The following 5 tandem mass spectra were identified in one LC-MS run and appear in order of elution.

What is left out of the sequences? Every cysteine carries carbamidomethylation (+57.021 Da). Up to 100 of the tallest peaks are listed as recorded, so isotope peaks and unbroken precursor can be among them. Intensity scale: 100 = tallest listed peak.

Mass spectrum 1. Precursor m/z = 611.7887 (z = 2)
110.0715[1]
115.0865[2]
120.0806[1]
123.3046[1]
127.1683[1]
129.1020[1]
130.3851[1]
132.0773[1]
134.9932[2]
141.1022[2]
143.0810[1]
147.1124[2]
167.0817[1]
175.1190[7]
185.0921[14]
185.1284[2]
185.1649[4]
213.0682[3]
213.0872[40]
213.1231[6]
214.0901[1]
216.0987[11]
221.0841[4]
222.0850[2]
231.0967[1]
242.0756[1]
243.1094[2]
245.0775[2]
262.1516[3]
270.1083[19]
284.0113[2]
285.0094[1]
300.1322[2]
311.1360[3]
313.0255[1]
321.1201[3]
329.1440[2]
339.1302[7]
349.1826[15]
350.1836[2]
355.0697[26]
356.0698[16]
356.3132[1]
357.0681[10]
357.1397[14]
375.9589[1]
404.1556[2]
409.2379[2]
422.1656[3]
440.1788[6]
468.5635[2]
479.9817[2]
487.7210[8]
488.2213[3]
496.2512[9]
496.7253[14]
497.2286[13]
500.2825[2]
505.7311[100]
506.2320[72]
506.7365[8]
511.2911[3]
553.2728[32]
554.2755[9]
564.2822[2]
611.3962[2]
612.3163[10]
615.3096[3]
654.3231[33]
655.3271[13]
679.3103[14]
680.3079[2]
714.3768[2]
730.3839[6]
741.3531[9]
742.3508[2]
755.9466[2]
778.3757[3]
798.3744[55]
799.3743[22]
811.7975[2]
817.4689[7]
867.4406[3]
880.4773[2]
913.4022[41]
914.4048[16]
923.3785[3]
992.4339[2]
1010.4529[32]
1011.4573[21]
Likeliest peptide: [+42.0106]-GIPDGSTGFSSR [99%]
Modified residues: acetylation on the N-terminus; Formula: C51H79N15O20; Species: Homo sapiens
Peak assignments:
y10(2+)	505.73
y10(2+) M+1	506.23
y8	798.37
y9	913.40
int(PD)	213.09
y6	654.32
y10	1010.45
y5	553.27
y8 M+1	799.37
y10 M+1	1011.46
int(PDG)	270.11
y9 M+1	914.40
y3	349.18
y10-H2O(2+)	496.73
int(PD-CO)	185.09
int(PDGS)	357.14
y10-H2O(2+) M+1	497.23
y6 M+1	655.33
y7	741.35
y4	496.25
y5 M+1	554.28
y10(2+) M+2	506.74
y1	175.12
b2	213.12
y2	262.15
y7 M+1	742.35
a2	185.13
y3 M+1	350.18
int(PD) M+1	214.09
imm. F	120.08

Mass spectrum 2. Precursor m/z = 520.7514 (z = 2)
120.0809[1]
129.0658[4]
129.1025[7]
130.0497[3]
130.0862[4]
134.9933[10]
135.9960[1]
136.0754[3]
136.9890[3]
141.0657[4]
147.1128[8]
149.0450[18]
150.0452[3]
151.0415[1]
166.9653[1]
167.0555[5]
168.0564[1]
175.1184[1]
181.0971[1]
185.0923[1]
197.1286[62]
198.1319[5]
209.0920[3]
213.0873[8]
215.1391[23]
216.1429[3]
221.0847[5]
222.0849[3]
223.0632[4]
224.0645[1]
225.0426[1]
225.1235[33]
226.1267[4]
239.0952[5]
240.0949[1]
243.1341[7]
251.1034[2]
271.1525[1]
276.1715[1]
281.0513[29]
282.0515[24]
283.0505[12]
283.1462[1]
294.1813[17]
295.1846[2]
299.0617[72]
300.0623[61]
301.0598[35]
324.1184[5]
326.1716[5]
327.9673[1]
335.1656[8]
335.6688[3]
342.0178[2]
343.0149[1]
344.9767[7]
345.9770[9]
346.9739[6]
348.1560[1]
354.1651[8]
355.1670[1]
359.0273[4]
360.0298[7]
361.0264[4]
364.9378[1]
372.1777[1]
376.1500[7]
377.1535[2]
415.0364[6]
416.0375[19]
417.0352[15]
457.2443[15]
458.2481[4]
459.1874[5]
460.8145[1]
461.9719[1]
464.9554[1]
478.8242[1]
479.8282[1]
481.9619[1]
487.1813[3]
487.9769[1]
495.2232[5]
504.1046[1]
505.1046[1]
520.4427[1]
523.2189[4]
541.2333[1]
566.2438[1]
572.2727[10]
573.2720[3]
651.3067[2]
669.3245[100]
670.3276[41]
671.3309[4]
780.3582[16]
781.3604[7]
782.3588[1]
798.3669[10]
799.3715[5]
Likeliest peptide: Q[+0.9840]LEPDYFK [99%]
Modified residues: deamidation on Q1; Formula: C49H69N9O16; Species: Homo sapiens
Peak assignments:
y5	669.32
y5 M+1	670.33
b2-H2O	225.12
a2	215.14
y2	294.18
y6-H2O	780.36
y3	457.24
y4	572.27
y6	798.37
b3-H2O	354.17
y1	147.11
y5(2+)	335.17
int(PDY)	376.15
y6-H2O M+1	781.36
b2	243.13
y1-H2O	129.10
y6 M+1	799.37
y5 M+2	671.33
y3 M+1	458.25
y1-NH3	130.09
int(PDYF)	523.22
b2-H2O M+1	226.13
y4 M+1	573.27
imm. Y	136.08
y5(2+) M+1	335.67
a2 M+1	216.14
y2 M+1	295.18
int(PDY) M+1	377.15
imm. F	120.08
y6-H2O M+2	782.36
y2-H2O	276.17
b5-H2O	566.24
b3-H2O M+1	355.17
b3	372.18

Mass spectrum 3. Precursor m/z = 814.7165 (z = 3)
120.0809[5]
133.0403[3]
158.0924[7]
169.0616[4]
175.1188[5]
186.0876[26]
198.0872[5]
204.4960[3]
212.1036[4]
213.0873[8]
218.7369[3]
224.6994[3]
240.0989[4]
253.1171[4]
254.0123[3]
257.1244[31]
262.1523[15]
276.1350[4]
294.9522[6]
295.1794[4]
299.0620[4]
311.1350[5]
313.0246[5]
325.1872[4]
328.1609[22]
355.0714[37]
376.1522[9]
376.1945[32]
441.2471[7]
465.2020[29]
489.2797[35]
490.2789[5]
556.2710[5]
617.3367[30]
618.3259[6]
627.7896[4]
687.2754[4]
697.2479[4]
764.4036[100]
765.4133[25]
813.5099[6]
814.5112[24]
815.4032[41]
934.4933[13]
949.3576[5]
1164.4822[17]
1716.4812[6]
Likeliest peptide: NAAALDYEADGSTNNGIFQINSR at M+1 [90%]
Modified residues: none; Formula: C102H157N31O39; Species: Homo sapiens
Peak assignments:
y6	764.40
y4	489.28
y3	376.19
b3	257.12
y5	617.34
b2	186.09
y6 M+1	765.41
b4	328.16
y2	262.15
a2	158.09
b5	441.25
y1	175.12
imm. F	120.08
y4 M+1	490.28
b4-NH3	311.14
b6	556.27
b2-NH3	169.06
int(FQ)	276.14
b3-NH3	240.10

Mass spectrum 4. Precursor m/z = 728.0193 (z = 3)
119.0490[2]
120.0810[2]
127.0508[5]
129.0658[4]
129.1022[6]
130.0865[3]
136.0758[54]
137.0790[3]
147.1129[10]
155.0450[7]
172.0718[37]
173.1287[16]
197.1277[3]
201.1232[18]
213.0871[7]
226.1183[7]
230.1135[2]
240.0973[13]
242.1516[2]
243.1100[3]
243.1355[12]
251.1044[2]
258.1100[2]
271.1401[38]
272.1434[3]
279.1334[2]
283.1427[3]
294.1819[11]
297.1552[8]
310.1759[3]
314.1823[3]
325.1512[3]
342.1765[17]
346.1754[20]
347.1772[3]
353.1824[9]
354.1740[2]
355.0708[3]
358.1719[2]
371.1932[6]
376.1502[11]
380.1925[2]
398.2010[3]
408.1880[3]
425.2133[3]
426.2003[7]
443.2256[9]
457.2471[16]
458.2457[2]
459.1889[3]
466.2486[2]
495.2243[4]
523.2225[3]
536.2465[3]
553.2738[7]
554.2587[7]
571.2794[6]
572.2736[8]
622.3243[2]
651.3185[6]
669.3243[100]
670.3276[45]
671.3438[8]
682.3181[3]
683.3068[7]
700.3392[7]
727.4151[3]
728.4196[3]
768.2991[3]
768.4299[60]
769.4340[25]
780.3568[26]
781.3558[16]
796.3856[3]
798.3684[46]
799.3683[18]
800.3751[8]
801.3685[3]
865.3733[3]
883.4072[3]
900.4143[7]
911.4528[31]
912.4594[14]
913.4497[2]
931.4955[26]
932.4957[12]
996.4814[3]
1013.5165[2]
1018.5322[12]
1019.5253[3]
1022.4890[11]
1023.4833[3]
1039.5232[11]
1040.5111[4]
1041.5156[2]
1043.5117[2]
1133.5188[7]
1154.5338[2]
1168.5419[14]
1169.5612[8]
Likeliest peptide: GNVATQQNSLEQLEPDYFK at M+1 [90%]
Modified residues: none; Formula: C95H145N25O34; Species: Homo sapiens
Peak assignments:
y5	669.32
imm. Y	136.08
y6	798.37
y5 M+1	670.33
b3	271.14
b2	172.07
y7	911.45
y6-H2O	780.36
y6 M+1	799.37
int(SL)	201.12
b4	342.18
y3	457.25
int(SL-CO)	173.13
y6-H2O M+1	781.36
y7 M+1	912.46
y9	1168.54
int(EQ-H2O)	240.10
int(LE)	243.14
int(PDY)	376.15
y8-NH3	1022.49
y2	294.18
y8	1039.52
y1	147.11
b5	443.23
int(LEQ-H2O)	353.18
y6 M+2	800.38
y4	572.27
b6-NH3	554.26
b2-NH3	155.05
b9	900.41
int(PD)	213.09
b6-H2O	553.27
b5-NH3	426.20
int(LEQ)	371.19
y1-H2O	129.10
b6	571.28
y5-H2O	651.32
imm. Y M+1	137.08
int(PDYF)	523.22
a4	314.18
b4-NH3	325.15
b5-H2O	425.21
b10-NH3	996.48
b3 M+1	272.14
y8-NH3 M+1	1023.48
y1-NH3	130.09
b7-NH3	682.32
int(QN)	243.11
int(EQ)	258.11
int(TQQ)	358.17
imm. F	120.08
int(TQ)	230.11
int(QL)	242.15

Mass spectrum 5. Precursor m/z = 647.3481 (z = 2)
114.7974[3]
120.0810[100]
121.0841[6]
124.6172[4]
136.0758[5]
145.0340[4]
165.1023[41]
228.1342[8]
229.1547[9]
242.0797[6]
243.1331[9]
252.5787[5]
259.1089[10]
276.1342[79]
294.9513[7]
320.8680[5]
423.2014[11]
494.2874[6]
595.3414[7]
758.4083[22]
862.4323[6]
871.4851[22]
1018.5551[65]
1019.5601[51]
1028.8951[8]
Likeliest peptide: FQFLYTYIAK [90%]
Modified residues: none; Formula: C66H92N12O15; Species: Homo sapiens
Peak assignments:
imm. F	120.08
b2	276.13
y8	1018.56
y8 M+1	1019.56
y7	871.49
y6	758.41
b3	423.20
b2-NH3	259.11
y5	595.34
imm. F M+1	121.08
y4	494.29
imm. Y	136.08

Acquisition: Biological source: Homo sapiens. Frag. method: HCD.